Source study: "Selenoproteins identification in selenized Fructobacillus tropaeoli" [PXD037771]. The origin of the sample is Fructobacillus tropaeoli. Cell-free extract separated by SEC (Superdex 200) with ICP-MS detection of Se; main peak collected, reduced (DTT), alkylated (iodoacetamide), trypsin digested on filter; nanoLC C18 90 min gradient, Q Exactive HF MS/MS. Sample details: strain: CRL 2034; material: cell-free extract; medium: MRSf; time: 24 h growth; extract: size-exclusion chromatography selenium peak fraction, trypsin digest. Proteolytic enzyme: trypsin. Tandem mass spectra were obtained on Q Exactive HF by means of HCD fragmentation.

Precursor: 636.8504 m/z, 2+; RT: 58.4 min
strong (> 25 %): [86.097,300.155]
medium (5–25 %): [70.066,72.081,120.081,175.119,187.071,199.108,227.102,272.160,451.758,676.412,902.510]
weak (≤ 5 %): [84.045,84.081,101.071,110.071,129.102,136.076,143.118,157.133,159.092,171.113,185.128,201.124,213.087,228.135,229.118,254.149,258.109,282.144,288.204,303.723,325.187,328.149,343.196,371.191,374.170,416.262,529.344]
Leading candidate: ADLAPEFLQIR 99%
PTMs: none
Monoisotopic mass: 1271.6874 Da
Precursor mass error: -0.9 ppm
Backbone bonds with an ion: 8 of 10
Order not shown by the fragments: A1-D2, P5-E6
Assigned peaks: 86.097: imm(L/I), 300.155: b3+, 70.066: imm(P), 227.102: internal PE, 676.412: y5+, 187.071: b2+, 175.119: y1+, 120.081: imm(F), 451.758: y7++, 272.160: a3+, 199.108: internal PE-CO, 902.510: y7+, 371.191: b4+, 374.170: internal PEF, 529.344: y4+, 185.128: internal LA, 157.133: internal LA-CO, 229.118: internal DL, 101.071: imm(Q), 416.262: y3+, 343.196: a4+, 84.045: imm(E-H2O), 201.124: internal DL-CO, 288.204: y2+, 282.144: b3-H2O+